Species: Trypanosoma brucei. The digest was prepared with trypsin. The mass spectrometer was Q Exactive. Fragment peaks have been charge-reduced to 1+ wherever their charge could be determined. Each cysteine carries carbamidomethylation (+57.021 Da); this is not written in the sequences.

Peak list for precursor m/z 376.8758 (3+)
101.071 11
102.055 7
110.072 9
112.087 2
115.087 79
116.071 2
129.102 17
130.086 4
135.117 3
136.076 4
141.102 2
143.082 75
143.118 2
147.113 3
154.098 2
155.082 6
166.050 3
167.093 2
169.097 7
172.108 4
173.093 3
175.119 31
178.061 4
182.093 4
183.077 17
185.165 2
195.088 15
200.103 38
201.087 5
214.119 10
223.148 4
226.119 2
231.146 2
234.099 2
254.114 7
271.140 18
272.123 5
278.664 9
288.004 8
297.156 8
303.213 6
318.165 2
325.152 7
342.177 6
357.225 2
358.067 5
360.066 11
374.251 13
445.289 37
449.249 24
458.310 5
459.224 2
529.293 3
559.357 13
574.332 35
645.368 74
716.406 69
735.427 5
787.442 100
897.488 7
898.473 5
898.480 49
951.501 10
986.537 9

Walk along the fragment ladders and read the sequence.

For precursor m/z 376.8758 and charge 3+: neutral mass 1127.606 Da.

y-ion ladder, read starting at the C-terminus, from H2O plus a proton (19.018):
y1 175.119: +156.101 = R
y2 303.213: +128.094 = K
y3 374.251: +71.038 = A
y4 445.289: +71.038 = A
y5 574.332: +129.043 = E
y6 645.368: +71.036 = A
y7 716.406: +71.038 = A
y8 787.442: +71.036 = A
y10 986.537: +199.095 = a gap that fits A + Q (order open)
Step from the final y ion to the whole peptide (MH+): 142.08 = tentatively A + A

b ions, from the N-terminus, starting at a proton (1.007):
b2 143.082: +142.075 = tentatively A + A
b3 214.119: +71.037 = A
b4 342.177: +128.058 = Q

Reading, N- to C-terminus: [gap 142.075]AQAAAEAAKR (unresolved stretches are given as masses).

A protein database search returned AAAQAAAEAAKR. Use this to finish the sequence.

The gap of 142.075 is AA, calculated 142.074.
The peptide's calculated mass is 1127.605 Da.

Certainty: 99%
What each peak is: 101.071 (Imm-Q), 102.055 (Imm-E), 112.087 (Imm-R-NH3), 115.087 (a2), 143.082 (b2), 172.108 (internal AQ-CO), 173.093 (internal AE-CO), 175.119 (y1), 183.077 (internal AE-H2O), 200.103 (internal AQ), 201.087 (internal AE), 214.119 (b3), 223.148 (y4++), 254.114 (internal AAE-H2O), 271.140 (internal AAQ), 272.123 (internal AAE), 278.664 (y5-H2O++), 303.213 (y2), 325.152 (b4-NH3), 342.177 (b4), 357.225 (y3-NH3), 374.251 (y3), 445.289 (y4), 449.249 (y9-H2O++), 529.293 (y11++), 574.332 (y5), 645.368 (y6), 716.406 (y7), 787.442 (y8), 897.488 (y9-H2O), 898.473 (y9-NH3), 986.537 (y10)